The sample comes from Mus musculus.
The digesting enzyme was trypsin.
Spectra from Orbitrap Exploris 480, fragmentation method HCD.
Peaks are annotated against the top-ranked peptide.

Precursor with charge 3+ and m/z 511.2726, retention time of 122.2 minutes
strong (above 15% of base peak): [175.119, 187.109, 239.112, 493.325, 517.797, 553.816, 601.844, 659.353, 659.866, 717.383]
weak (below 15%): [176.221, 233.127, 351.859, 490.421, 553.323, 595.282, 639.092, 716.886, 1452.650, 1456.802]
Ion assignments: y1 at 175.119, y9²⁺ at 517.797, y10²⁺ at 553.323, y11²⁺ at 601.844, y12²⁺ at 659.353, y13²⁺ at 716.886, a2 at 187.109, y13²⁺ isotope at 717.383
ID: VDDPAGMLLAAFRR
Certainty: 0.90
Error: -1.1 ppm
Bonds covered: 6 of 13
Protein match: Tapasin (Tapbp, Q9R233)
Position in protein: 71-84
Measured neutral mass: 1530.796 Da
Order not shown by the fragments: G6-R13